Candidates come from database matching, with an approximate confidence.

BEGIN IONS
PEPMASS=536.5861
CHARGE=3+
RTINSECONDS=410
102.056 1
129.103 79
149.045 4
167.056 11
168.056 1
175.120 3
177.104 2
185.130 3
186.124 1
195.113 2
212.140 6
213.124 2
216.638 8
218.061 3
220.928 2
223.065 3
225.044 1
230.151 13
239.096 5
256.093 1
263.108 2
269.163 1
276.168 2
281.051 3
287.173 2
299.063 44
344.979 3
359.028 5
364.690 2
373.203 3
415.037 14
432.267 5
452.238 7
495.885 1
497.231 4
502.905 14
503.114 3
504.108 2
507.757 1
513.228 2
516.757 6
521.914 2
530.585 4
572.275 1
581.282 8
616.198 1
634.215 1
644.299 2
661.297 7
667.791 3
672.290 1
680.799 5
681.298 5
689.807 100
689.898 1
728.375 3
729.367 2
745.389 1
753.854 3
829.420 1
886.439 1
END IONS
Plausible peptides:
#1 TKGC(+57.02)EEGTPTDRTR [99%]
Modified residues: carbamidomethylation on C4 | Elemental formula: C62H106N22O26S | Mass error: -0.3 ppm | Matched intensity: 51% | Backbone bonds with an ion: 10 of 13 | Measured neutral mass: 1606.736 Da
Assignments:
102.06	immonium E
175.12	y1
186.12	KG internal
212.14	b2-18
213.12	b2-17
216.64	y3^2+
218.06	GC(+57.02) internal
230.15	b2
269.16	b3-18
276.17	y2
287.17	b3
364.69	y6-17^2+
373.20	y6^2+
432.27	y3
452.24	y8^2+
502.91	y13^3+
507.76	y9-18^2+
516.76	y9^2+
530.59	precursor-18^3+
572.28	y10-18^2+
581.28	y10^2+
661.30	y11^2+
680.80	y12-18^2+
681.30	y12-17^2+
689.81	y12^2+
728.38	y6-17
753.85	y13^2+
829.42	y7-17
886.44	y8-17

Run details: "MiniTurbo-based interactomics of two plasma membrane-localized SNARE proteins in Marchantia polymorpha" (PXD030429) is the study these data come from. Sample: Marchantia polymorpha. Protease used: trypsin. The peptide ions were fragmented by HCD; the mass spectrometer was Q Exactive.